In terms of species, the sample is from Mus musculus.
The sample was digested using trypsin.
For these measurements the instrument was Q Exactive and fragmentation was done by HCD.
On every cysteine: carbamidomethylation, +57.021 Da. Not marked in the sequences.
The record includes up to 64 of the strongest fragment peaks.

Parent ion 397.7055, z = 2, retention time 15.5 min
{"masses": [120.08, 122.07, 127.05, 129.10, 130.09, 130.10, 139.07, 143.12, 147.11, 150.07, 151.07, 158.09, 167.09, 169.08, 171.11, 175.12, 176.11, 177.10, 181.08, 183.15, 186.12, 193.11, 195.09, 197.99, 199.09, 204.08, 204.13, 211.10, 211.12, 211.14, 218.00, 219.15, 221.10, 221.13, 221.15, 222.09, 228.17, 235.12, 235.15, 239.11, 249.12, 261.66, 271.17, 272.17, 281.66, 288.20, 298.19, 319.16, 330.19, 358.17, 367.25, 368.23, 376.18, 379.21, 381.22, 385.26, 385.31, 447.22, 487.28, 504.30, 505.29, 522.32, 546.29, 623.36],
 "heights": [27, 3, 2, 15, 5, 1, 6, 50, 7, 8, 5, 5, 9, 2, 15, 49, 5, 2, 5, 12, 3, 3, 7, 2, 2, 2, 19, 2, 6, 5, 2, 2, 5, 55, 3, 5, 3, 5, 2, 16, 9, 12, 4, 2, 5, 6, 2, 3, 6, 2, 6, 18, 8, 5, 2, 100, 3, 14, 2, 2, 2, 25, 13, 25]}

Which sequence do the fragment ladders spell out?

Precursor: m/z 397.7055; charge: 2+; neutral mass: 793.396 Da.

y series from the C-terminal end, starting value H2O + H+ (19.018):
y1 147.11: +128.09 = K
y2 204.13: +57.02 = G
y3 319.16: +115.03 = D
y4 376.18: +57.02 = G
y5 447.22: +71.04 = A
y6 546.29: +99.07 = V
MH+ - last y ion: 248.11 = possibly F + T (order not shown)

Putting the steps together: <248.11>VAGDGK. This is not a full sequence.

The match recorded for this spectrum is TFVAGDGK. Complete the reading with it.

TF accounts for the 248.11 gap (calc. 248.116).
The peptide's calculated mass is 793.397 Da.

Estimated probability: 0.99
Annotated peaks: imm F at 120.08, y1-H2O at 129.10, y1-NH3 at 130.09, y1 at 147.11, y2-H2O at 186.12, y2 at 204.13, a2 at 221.13, b2 at 249.12, y3 at 319.16, y4-H2O at 358.17, y4 at 376.18, y5 at 447.22, y6 at 546.29